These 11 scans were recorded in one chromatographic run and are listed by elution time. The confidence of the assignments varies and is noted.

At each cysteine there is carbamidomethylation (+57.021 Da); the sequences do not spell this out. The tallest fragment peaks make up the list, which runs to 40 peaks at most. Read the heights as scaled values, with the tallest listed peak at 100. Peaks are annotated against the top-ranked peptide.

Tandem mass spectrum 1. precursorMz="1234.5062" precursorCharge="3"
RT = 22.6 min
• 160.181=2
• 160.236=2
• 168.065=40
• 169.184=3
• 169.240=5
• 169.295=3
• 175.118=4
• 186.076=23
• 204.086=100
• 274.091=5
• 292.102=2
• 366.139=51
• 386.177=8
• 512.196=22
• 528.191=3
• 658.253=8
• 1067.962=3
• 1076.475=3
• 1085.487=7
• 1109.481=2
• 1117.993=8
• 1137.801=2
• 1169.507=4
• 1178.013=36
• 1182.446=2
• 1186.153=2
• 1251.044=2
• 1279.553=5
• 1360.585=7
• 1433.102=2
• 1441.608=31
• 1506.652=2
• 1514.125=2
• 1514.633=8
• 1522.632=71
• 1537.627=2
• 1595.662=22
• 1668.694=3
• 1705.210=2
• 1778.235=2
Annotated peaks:
175.118: y1 +R
386.177: b3 +RND
1182.446: b10
1537.627: b13 +IQN
168.065: HexNAc-2H2O
186.076: HexNAc-H2O
204.086: HexNAc
366.139: HexHexNAc
512.196: HexHexNAcFuc
528.191: Hex2HexNAc
1076.475: Y0++
1178.013: Y1++
1251.044: Y1+Fuc++
1279.553: Y2++
1360.585: Y3++
1441.608: Y4++
1522.632: Y5++
Top hit: RNDAGSYECEIQNPASANR with an N-glycan of about 1550 Da, composition not settled, probability 90%

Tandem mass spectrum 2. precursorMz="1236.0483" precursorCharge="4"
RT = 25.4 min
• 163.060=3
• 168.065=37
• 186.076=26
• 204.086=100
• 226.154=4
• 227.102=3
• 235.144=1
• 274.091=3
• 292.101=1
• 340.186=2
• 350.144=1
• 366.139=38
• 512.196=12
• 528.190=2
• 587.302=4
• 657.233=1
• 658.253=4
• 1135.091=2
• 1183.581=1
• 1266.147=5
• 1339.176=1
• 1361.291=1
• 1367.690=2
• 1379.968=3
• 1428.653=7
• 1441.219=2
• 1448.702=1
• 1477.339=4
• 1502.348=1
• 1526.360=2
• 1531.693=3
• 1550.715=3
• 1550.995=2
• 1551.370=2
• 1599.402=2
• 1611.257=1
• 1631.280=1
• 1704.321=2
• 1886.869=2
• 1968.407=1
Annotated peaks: no assignments
Top hit: unidentified

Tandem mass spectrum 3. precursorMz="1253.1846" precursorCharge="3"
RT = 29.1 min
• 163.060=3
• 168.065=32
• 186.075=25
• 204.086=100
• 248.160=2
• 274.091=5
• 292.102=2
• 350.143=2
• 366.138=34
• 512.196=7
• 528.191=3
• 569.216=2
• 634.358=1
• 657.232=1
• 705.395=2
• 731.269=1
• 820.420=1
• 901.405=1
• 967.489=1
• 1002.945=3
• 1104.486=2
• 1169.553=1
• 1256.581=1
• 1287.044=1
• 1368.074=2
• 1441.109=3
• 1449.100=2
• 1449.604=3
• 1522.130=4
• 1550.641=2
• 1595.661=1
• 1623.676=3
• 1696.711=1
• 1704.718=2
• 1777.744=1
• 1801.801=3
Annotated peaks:
248.160: y2 +TK
634.358: y5 +CLI
705.395: y6 +A
820.420: y7 +D
967.489: y8 +F
1169.553: y10 +SD
1256.581: y11 +S
168.065: HexNAc-2H2O
186.075: HexNAc-H2O
204.086: HexNAc
366.138: HexHexNAc
512.196: HexHexNAcFuc
528.191: Hex2HexNAc
901.405: Y0++
1002.945: Y1++
1104.486: Y2++
1801.801: Y0
Top hit: TAVNCSSDFDACLITK plus an N-glycan near 1956 Da; its composition is open, probability 90%

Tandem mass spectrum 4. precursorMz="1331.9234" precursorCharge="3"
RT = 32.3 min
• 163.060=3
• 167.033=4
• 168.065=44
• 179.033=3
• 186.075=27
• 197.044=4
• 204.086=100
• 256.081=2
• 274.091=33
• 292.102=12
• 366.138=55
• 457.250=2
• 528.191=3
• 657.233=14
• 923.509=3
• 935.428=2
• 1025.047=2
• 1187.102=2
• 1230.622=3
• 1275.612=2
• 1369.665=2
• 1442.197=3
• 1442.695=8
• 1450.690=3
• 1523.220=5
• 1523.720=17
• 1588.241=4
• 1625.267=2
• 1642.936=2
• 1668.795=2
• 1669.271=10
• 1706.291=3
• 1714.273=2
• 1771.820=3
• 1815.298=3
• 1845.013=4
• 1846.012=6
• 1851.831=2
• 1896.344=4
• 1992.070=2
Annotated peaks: no assignments
Top hit: no reliable match

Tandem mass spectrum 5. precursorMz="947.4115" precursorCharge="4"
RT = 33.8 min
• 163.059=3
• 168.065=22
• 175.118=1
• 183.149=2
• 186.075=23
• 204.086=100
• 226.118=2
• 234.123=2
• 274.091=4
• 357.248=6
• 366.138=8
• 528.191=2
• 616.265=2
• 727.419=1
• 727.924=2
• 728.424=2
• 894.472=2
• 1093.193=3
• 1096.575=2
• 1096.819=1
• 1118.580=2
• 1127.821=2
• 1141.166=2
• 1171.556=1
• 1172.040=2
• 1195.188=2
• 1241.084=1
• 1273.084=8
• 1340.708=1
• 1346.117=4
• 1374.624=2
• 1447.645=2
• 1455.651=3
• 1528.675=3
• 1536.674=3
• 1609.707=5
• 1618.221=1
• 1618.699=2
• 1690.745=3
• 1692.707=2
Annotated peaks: no assignments
Top hit: no reliable match

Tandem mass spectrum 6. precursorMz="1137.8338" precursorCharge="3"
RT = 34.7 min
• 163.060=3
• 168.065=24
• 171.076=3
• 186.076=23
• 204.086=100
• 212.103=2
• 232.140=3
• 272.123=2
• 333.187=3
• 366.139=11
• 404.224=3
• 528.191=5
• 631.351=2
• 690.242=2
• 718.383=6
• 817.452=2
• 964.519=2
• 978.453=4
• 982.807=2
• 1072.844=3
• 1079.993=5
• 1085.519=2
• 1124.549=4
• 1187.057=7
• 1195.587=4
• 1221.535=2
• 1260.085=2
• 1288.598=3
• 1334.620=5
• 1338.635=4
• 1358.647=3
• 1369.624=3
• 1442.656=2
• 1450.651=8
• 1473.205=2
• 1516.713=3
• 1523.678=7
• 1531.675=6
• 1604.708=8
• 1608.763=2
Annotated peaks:
232.140: y2 +GR
333.187: y3 +T
404.224: y4 +A
631.351: y6 +NL
718.383: y7 +S
817.452: y8 +V
964.519: y9 +F
1124.549: y10 +C
1195.587: y11 +A
1358.647: y12 +Y
1516.713: y14 +GT
978.453: y18++
168.065: HexNAc-2H2O
186.076: HexNAc-H2O
204.086: HexNAc
366.139: HexHexNAc
528.191: Hex2HexNAc
1085.519: Y0++
1187.057: Y1++
1260.085: Y1+Fuc++
1288.598: Y2++
1369.624: Y3++
1450.651: Y4++
1531.675: Y5++
212.103: int. PN
Top hit: ITPNNN[Glycan:HexNAc3Hex3Fuc1]GTYACFVSNLATGR, probability 90%
Molecular formula: C140H223N31O65S
Bonds covered: 12 of 19

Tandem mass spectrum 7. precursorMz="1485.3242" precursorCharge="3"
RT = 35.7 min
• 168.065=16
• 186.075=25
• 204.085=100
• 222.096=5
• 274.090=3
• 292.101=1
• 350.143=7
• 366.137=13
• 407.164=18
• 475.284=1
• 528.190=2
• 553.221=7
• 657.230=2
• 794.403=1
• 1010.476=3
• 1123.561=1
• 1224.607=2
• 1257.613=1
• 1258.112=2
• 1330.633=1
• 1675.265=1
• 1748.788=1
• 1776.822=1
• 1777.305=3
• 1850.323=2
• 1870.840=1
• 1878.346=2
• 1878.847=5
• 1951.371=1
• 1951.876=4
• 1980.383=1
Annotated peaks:
475.284: y4
794.403: y7 +STM
1010.476: y9 +SE
1123.561: y10 +L
1224.607: y11 +T
168.065: HexNAc-2H2O
186.075: HexNAc-H2O
204.085: HexNAc
274.090: NeuAc-H2O
292.101: NeuAc
366.137: HexHexNAc
528.190: Hex2HexNAc
657.230: HexHexNAcNeuAc
1257.613: Y1++
1330.633: Y1+Fuc++
1258.112: Y1++ 13C
Top hit: VLLGN[Glycan:HexNAc6Hex3Fuc1NeuAc1]ESCTLTLSESTMNTLK via the M+1 peak, probability 90%
Molecular formula: C179H302N32O93S2
Bonds covered: 5 of 20

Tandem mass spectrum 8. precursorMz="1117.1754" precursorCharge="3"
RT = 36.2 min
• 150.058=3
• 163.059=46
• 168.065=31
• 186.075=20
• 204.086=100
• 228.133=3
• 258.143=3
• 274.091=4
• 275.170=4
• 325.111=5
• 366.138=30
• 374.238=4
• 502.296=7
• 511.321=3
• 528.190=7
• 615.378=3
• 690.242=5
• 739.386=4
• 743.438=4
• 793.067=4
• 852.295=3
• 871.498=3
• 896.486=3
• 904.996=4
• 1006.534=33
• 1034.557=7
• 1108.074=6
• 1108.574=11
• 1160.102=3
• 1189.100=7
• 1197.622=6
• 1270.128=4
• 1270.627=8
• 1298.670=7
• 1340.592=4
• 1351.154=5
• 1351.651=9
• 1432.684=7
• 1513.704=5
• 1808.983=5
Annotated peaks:
275.170: y2 +QK
374.238: y3 +V
502.296: y4 +Q
615.378: y5 +I
743.438: y6 +Q
871.498: y7 +Q
1034.557: y8 +Y
1197.622: y9 +Y
1298.670: y10 +T
511.321: b5
258.143: y2-NH3
168.065: HexNAc-2H2O
186.075: HexNAc-H2O
204.086: HexNAc
366.138: HexHexNAc
528.190: Hex2HexNAc
793.067: Y3+++
904.996: Y0++
1006.534: Y1++
1108.074: Y2++
1189.100: Y3++
1270.128: Y4++
1351.154: Y5++
1808.983: Y0
228.133: int. LN
1108.574: Y2++ 13C
1270.627: Y4++ 13C
1351.651: Y5++ 13C
Top hit: GLLNLTYYQQIQVQK plus an N-glycan near 1541 Da; its composition is open, probability 90%

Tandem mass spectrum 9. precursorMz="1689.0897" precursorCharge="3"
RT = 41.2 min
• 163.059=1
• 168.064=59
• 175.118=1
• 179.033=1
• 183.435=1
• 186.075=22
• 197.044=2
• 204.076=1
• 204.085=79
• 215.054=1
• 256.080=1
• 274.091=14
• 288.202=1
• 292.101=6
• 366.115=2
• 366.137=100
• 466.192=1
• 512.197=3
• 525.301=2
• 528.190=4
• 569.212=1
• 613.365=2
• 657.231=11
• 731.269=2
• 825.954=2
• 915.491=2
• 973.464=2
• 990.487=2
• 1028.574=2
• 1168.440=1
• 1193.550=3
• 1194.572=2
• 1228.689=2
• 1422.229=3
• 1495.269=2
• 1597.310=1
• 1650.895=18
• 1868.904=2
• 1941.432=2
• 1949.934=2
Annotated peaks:
175.118: y1 +R
288.202: y2 +L
613.365: y5 +PVE
915.491: y8 +TNS
1028.574: y9 +L
1228.689: y11 +TV
1650.895: y15
825.954: y15++
466.192: b4
990.487: b9
973.464: b9-NH3
168.064: HexNAc-2H2O
186.075: HexNAc-H2O
204.085: HexNAc
274.091: NeuAc-H2O
292.101: NeuAc
366.137: HexHexNAc
512.197: HexHexNAcFuc
528.190: Hex2HexNAc
657.231: HexHexNAcNeuAc
1422.229: Y1++
1495.269: Y1+Fuc++
525.301: int. PITNV
Top hit: SN[Glycan:HexNAc5Hex6Fuc1NeuAc1]YTPITNVPPEVTVLTNSPVELR, probability 90%
Molecular formula: C210H342N36O106
Bonds covered: 8 of 23

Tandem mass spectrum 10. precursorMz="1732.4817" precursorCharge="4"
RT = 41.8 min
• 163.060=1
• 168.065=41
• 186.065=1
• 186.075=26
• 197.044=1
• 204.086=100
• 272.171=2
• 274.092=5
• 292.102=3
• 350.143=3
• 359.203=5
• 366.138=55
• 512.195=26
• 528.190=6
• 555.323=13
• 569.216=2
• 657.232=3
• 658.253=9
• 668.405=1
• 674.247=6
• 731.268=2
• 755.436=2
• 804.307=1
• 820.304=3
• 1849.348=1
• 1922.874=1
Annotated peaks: no assignments
Top hit: none found

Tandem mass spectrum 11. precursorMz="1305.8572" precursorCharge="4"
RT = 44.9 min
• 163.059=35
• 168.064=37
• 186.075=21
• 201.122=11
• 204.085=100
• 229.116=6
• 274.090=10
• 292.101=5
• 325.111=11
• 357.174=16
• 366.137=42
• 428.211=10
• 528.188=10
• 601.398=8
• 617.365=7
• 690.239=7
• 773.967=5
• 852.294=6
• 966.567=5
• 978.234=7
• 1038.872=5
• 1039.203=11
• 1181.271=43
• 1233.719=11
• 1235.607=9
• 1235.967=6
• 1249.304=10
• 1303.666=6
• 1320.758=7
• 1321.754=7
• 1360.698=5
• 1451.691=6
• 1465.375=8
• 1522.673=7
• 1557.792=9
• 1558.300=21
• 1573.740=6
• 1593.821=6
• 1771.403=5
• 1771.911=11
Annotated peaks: no assignments
Top hit: not identified

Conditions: Tissue samples come in paired C and N pieces from nine donors (G2–G10), possibly cancer and adjacent normal tissue. Plasma and RB samples were processed in triplicate with additional pretreatment variants (SMSC, RPR). The proteins underwent trypsin digestion. Acquired with HCD fragmentation.